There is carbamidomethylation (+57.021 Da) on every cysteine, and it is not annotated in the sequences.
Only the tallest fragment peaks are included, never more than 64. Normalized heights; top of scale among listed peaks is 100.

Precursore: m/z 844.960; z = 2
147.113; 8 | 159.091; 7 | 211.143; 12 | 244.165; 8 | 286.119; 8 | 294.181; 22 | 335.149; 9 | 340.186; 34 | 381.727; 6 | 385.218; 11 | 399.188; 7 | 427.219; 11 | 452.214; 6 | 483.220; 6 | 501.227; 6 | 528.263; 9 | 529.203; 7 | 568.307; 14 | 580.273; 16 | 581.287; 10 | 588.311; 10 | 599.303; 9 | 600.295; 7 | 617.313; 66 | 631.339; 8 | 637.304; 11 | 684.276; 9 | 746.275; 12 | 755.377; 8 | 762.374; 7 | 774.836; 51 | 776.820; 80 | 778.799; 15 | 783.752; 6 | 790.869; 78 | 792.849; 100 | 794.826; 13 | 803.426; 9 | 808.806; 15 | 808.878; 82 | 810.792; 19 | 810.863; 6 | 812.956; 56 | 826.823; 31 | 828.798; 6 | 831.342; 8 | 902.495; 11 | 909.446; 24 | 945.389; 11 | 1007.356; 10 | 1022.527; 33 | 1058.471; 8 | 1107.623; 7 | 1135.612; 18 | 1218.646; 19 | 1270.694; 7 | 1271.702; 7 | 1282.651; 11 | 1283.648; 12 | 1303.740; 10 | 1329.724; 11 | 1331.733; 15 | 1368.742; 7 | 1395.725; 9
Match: RLDFTEFLLM[Oxidation]IFK [strong, 90%]
Monoisotopic mass: 1687.9008 Da
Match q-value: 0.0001
From protein: Filaggrin-2 (FLG2, Q5D862)
Location: 68-80
Taxon: Homo sapiens
Peak annotations:
812.956,parent-CH4SO(2+)
1022.527,b8
909.446,b7
294.181,y2
1218.646,b10-CH4SO
1135.612,b9
1331.733,b11-CH4SO
568.307,b9(2+)
1283.648,b10 13C
1282.651,b10
385.218,b3
1395.725,b11
147.113,y1
1107.623,a9
762.374,b6

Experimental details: The sample is from Homo sapiens. The sample: strain: HEK-293T; material: cells; genotype: transient overexpression of murine AIB1 exon 5 skipped isoform (AIB1∆5); time: 24 h after transfection; treatment: pull-down with anti-AIB1 antibody; extract: AIB1 immunoprecipitate. For digestion, trypsin was used. Acquisition details: instrument Orbitrap Fusion Lumos, fragmentation HCD.